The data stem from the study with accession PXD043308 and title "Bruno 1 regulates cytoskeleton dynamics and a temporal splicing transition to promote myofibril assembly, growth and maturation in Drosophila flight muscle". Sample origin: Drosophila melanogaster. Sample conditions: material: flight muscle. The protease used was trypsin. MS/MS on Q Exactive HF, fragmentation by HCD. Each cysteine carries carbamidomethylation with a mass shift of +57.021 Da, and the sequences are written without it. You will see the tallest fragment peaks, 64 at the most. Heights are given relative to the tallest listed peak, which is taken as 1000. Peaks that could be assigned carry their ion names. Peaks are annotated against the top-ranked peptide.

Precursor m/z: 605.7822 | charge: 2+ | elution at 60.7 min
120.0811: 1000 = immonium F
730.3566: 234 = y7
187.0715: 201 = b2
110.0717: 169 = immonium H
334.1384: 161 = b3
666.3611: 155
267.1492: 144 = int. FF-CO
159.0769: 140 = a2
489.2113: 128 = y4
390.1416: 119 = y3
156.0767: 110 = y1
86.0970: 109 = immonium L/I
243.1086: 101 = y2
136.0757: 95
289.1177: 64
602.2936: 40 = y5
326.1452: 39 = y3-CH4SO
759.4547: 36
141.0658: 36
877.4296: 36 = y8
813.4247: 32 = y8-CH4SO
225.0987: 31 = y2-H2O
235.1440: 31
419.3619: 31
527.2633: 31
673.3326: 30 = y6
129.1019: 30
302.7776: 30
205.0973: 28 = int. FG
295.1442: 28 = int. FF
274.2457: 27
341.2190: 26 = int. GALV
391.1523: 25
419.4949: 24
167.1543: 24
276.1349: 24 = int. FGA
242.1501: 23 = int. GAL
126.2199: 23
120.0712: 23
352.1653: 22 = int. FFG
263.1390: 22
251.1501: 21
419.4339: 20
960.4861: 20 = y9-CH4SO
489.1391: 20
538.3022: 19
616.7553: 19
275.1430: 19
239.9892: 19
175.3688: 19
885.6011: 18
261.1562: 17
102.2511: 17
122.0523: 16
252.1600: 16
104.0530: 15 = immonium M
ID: GEFFGALVM(+15.99)SH (0.99)
Mods: oxidation on M9; Chemical formula: C55H79N13O16S; Monoisotopic mass: 1209.5488 Da; Precursor mass error: +0.8 ppm; Matched intensity: 76%; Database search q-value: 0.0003; Species: Drosophila melanogaster; Peptide ends: one end was not made by the enzyme; Residues the ladder does not order: G1-E2